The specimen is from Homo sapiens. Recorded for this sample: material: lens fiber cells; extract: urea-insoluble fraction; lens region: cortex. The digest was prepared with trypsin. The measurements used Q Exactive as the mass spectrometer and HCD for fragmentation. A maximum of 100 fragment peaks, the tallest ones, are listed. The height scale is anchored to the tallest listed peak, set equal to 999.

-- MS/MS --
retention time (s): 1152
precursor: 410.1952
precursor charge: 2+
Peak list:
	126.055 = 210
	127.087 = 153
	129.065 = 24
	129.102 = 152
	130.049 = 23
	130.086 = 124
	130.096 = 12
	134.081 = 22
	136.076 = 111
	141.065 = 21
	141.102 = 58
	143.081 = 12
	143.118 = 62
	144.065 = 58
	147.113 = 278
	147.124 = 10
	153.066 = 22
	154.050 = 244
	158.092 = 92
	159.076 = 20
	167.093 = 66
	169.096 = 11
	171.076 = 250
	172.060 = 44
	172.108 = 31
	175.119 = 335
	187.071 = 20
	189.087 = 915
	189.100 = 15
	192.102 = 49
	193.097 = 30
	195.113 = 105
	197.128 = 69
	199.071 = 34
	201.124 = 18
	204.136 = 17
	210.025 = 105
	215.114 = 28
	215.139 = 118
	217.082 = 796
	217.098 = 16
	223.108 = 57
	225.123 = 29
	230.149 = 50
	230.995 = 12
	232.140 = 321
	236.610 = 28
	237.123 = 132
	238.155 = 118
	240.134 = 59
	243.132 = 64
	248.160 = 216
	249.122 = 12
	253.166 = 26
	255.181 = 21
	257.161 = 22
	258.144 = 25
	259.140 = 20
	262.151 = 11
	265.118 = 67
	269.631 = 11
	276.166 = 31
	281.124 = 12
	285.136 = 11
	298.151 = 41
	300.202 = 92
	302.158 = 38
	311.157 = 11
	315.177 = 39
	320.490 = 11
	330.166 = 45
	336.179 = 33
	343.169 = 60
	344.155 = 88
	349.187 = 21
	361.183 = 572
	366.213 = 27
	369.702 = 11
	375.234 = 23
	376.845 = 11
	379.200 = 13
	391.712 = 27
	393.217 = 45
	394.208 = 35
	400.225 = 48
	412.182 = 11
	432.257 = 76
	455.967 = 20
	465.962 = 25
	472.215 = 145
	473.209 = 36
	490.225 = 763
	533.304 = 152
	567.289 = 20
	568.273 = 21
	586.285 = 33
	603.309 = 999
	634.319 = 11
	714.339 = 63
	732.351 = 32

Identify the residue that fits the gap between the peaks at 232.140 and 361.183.
The gap equals 129.043 and corresponds to glutamate (E), which has a residue mass of 129.043.

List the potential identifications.
SQ(+0.98)LEEGR
Match probability: 0.99
Other contenders: nothing close

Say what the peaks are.
y1 175.119, y2 232.140, y3 361.183, y4 490.225, y5 603.309, y5++ 302.158, y6 732.351, b2 217.082, b3 330.166, y1-NH3 158.092, y2-NH3 215.114, y3-H2O 343.169, y3-NH3 344.155, y4-H2O 472.215, y4-H2O++ 236.610, y5-NH3 586.285, y6-H2O 714.339, b2-H2O 199.071, a2 189.087, EG-CO internal 159.076, EG internal 187.071, Q(+0.98)L-CO internal 215.139, Q(+0.98)L internal 243.132

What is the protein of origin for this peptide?
Filensin (BFSP1, Q12934), residues 223 to 229.

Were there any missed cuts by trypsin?
Missed sites: 0.